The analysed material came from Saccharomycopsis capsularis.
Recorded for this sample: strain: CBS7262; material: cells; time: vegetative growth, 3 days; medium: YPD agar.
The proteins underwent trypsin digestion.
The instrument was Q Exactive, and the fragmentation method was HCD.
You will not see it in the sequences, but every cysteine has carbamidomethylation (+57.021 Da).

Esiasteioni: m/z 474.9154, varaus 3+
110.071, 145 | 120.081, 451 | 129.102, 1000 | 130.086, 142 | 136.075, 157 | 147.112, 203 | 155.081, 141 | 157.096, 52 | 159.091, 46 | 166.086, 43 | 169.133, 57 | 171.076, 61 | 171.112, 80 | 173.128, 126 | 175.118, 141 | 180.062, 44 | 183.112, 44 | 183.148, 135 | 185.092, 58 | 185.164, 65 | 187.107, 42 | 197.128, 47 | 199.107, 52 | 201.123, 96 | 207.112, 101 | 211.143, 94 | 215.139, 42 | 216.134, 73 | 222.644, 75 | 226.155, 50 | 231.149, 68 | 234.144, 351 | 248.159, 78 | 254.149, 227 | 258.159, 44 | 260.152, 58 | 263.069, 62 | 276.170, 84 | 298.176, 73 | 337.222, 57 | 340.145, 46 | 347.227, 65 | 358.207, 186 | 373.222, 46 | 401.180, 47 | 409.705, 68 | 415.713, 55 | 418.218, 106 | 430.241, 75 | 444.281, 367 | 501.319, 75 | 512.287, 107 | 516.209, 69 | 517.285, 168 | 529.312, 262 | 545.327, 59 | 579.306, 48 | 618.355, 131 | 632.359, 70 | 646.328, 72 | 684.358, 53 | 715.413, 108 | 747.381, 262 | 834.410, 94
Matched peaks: y1 = 147.11, y2 = 234.14, y3 = 347.23, y4 = 444.28, y4²⁺ = 222.64, y5 = 545.33, y6 = 632.36, y7 = 747.38, b2 = 276.17, b3 = 373.22, b4 = 430.24, b5 = 529.31, y1-H2O = 129.10, y1-NH3 = 130.09, y2-H2O = 216.13, b2-H2O = 258.16, b4-NH3²⁺ = 207.11, b5-NH3 = 512.29, a5 = 501.32, int PGV = 254.15, int PLS = 298.18, int PGVM[Oxidation]D = 516.21, imm(F) = 120.08
Proposed peptides:
  KFPGVM[Oxidation]DSTPLSK (99%)
Formula: C63H103N15O20S
Theoretical neutral mass: 1421.7225 Da
Error: +1.3 ppm
Bond coverage: 11 of 12
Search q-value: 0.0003